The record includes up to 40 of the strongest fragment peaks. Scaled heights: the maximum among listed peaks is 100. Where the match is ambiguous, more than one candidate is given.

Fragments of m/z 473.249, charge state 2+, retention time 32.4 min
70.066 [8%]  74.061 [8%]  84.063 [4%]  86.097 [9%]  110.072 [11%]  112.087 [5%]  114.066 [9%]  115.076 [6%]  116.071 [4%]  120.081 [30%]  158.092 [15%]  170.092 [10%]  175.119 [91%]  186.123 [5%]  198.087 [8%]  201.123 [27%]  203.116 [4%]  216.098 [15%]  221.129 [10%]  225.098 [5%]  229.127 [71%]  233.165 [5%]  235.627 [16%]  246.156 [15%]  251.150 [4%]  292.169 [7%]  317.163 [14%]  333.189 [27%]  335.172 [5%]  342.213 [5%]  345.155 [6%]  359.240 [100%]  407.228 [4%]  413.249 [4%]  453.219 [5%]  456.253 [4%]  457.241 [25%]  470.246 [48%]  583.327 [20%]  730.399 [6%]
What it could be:
1. GGTFLHSAR (0.99)
Modified residues: none | Molecular formula: C41H64N14O12 | Calculated monoisotopic mass: 944.4828 Da | Matched intensity: 63% | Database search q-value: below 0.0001 | Source protein: ATP-dependent 6-phosphofructokinase (pfkA, Q97RC6) | Taxon: Streptococcus pneumoniae | Residues the ladder does not order: G1-T3
Labelled peaks: 175.119 is y(1) | 229.127 is y(2)-NH3 | 470.246 is y(4) | 120.081 is imm. F | 333.189 is y(3) | 583.327 is y(5) | 235.627 is y(4) 2+ | 158.092 is y(1)-NH3 | 246.156 is y(2) | 216.098 is b(3) | 110.072 is imm. H | 86.097 is imm. L/I | 74.061 is imm. T | 198.087 is b(3)-H2O | 292.169 is y(5) 2+ | 345.155 is b(4)-H2O | 730.399 is y(6) | 453.219 is y(4)-NH3 | 112.087 is imm. R-NH3 | 225.098 is int. HS | 251.150 is int. LH

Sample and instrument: The specimen is from Streptococcus pneumoniae TIGR4. Experimental condition: strain: TIGR4; material: purified 70S ribosome; extract: in-gel trypsin digest, three gel slices. Peptides were generated by digestion with trypsin. The peptides were measured on Q Exactive HF.